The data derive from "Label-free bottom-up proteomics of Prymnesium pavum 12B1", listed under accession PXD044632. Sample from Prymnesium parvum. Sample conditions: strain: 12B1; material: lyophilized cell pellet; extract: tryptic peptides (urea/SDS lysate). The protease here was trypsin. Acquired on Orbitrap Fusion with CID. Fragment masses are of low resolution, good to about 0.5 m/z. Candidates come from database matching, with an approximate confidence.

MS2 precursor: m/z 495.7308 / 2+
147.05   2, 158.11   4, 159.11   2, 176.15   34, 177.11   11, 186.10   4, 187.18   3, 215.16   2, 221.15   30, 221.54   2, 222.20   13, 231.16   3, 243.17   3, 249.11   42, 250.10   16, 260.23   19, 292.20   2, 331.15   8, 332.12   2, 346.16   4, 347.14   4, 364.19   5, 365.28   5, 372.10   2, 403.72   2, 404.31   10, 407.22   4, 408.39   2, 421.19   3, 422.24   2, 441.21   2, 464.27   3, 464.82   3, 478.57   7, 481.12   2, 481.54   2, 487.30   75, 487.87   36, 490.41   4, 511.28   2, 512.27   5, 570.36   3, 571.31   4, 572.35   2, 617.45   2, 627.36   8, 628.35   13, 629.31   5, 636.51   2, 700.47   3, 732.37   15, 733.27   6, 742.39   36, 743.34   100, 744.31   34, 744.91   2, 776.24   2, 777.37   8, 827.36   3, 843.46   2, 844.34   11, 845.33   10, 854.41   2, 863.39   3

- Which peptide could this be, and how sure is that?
    FTDGYM(ox)IK - very strong

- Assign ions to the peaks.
  249.11 = b2+, 742.39 = y6+, 221.15 = a2+, 260.23 = y2+, 844.34 = b7+, 627.36 = y5+, 364.19 = b3+, 346.16 = b3-H2O+, 407.22 = y3+, 421.19 = b4+, 231.16 = b2-H2O+, 243.17 = y2-NH3+, 570.36 = y4+, 843.46 = y7+

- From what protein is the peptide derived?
  40S ribosomal protein S3 (AB1Y20_010291, A0AB34K8H5), residues 152 to 159.

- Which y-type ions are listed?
  y2, y3, y4, y5, y6 and y7.